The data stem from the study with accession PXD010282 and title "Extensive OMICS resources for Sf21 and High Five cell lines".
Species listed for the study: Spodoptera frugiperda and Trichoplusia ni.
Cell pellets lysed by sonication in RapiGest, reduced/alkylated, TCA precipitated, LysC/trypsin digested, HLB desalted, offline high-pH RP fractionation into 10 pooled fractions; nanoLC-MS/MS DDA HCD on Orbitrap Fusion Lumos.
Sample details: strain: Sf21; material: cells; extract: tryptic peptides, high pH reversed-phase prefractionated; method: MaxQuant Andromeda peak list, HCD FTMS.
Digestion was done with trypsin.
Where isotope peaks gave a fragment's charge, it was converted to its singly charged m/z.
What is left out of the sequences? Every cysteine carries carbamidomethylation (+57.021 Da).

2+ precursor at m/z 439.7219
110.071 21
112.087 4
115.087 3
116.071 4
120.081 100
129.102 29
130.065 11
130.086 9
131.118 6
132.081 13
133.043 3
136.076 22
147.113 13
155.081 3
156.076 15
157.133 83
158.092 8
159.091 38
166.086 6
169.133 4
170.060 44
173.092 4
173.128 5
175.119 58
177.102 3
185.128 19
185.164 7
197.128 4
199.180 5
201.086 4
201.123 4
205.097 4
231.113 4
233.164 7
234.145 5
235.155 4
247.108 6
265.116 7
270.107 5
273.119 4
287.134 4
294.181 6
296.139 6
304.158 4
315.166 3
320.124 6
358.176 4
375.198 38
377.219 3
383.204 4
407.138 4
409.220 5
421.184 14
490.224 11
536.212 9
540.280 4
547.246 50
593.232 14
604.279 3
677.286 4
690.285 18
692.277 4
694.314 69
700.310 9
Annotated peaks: 175.12 y1 +R | 304.16 y2 +E | 375.20 y3 +A | 490.22 y4 +D | 547.25 y5 +G | 694.31 y6 +F | 185.13 b2 +AL | 158.09 y1-NH3 | 287.13 y2-NH3 | 677.29 y6-NH3 | 157.13 a2 | 173.09 int. AE-CO | 177.10 int. FG-CO | 201.09 int. AE | 205.10 int. FG | 320.12 int. FGD | 112.09 Imm-R-NH3 | 120.08 Imm-F
Likeliest peptide: ALFGDAER (near certain)
Chemical formula: C38H59N11O13
Calculated mass: 877.4294 Da
Intensity explained: 53%
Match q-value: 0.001
Observed mass: 877.429 Da